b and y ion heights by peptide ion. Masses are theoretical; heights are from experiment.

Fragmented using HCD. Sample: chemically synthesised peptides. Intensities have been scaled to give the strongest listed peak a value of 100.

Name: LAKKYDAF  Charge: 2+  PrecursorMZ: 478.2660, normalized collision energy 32
166.086  100 y1
237.123  21 y2
313.223  14 b3
360.208  9 b6++
395.727  11 b7++
441.318  7 b4
515.214  7 y4
604.382  8 b5
643.309  18 y5
719.409  11 b6
790.446  18 b7

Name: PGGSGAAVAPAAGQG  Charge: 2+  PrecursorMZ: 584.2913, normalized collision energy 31
155.081  3 b2
204.098  23 y2
212.103  6 b3
261.119  16 y3
299.135  11 b4
332.156  14 y4
356.156  8 b5
403.194  4 y5
427.194  24 b6
498.231  60 b7
500.246  100 y6
571.283  71 y7
597.299  80 b8
668.336  92 b9
765.389  5 b10
836.426  47 b11
907.463  25 b12
964.485  12 b13

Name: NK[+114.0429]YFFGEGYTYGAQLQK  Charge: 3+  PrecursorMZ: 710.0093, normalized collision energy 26
147.113  14 y1
275.171  9 y2
357.188  23 b2
388.255  11 y3
404.222  13 y7++
436.208  1 b6++
454.745  12 y8++
500.730  3 b7++
516.314  10 y4
520.251  15 b3
529.241  5 b8++
536.277  5 y9++
587.351  14 y5
610.772  3 b9++
644.373  100 y6
657.820  2 y12++
661.296  14 b10++
667.320  11 b4
731.354  5 y13++
742.828  1 b11++
771.338  2 b12++
804.888  3 y14++
807.436  81 y7
814.388  13 b5
871.410  10 b6
886.420  3 y15++
908.484  72 y8
927.428  2 b15++
1000.452  17 b7
1057.474  39 b8
1071.547  7 y9
1128.568  12 y10
1220.537  15 b9
1314.632  3 y12
1321.585  9 b10

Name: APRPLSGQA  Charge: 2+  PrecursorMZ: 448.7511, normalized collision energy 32
169.097  5 b2
211.629  1 b4++
218.114  7 y2
268.171  3 b5++
275.135  2 y3
311.687  11 b6++
325.198  33 b3
340.198  13 b7++
362.167  1 y4
404.227  9 b8++
413.233  2 y8++
422.251  3 b4
535.335  76 b5
572.304  5 y6
622.367  76 b6
679.389  100 b7
728.405  6 y7
807.447  24 b8
825.458  6 y8